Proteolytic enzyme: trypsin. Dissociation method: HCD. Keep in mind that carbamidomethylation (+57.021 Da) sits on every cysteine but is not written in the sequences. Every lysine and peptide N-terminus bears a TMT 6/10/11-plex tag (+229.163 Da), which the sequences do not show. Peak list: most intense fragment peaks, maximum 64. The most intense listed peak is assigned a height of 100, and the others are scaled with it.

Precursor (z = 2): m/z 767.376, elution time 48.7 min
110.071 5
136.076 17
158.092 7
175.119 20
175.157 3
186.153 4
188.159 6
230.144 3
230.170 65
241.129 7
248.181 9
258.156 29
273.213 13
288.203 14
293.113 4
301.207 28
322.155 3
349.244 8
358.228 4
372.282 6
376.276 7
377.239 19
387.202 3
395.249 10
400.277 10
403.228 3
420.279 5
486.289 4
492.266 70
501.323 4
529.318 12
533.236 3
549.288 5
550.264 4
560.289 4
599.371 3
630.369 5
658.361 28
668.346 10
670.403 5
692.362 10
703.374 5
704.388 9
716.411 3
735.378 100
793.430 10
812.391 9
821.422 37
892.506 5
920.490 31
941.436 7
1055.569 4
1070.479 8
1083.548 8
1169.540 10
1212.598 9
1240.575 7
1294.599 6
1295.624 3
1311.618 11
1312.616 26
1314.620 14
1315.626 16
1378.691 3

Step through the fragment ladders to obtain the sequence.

A precursor at m/z 767.376 with charge 2+ means a neutral mass of 1532.737 Da.

Beginning at a proton (1.007), read the b ions from the N-terminus:
b1 301.207: +300.200 = A with the terminal +229.16
b2 400.277: +99.070 = V
b3 529.318: +129.041 = E
b4 658.361: +129.043 = E
b5 821.422: +163.061 = Y
b6 920.490: +99.068 = V
b7 1083.548: +163.058 = Y
b8 1212.598: +129.050 = E
Gap between the last b ion and the whole peptide (MH+, less water): 303.14 = a gap (could be M(+15.99) + R, in either order)

From these steps alone: AVEEYVYE(303.14 Da).

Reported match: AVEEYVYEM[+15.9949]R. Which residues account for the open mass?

- M[+15.9949]R: calculated 303.137, observed 303.14
Whole peptide: calculated 1532.738 Da, measured 1532.737.

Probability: 0.99
Explained peaks:
- Imm-Y, 136.08
- y1-NH3, 158.09
- y1, 175.12
- intact tag, 230.17
- y2-CH4SO, 258.16
- a1, 273.21
- b1, 301.21
- y2, 322.16
- a2, 372.28
- y3-CH4SO, 387.20
- b2, 400.28
- a3, 501.32
- b3, 529.32
- y4-CH4SO, 550.26
- a4, 630.37
- b4, 658.36
- parent-CH4SO²⁺, 735.38
- a5, 793.43
- y6-CH4SO, 812.39
- b5, 821.42
- b6, 920.49
- y7-CH4SO, 941.44
- y8-CH4SO, 1070.48
- b7, 1083.55
- y9-CH4SO, 1169.54
- b8, 1212.60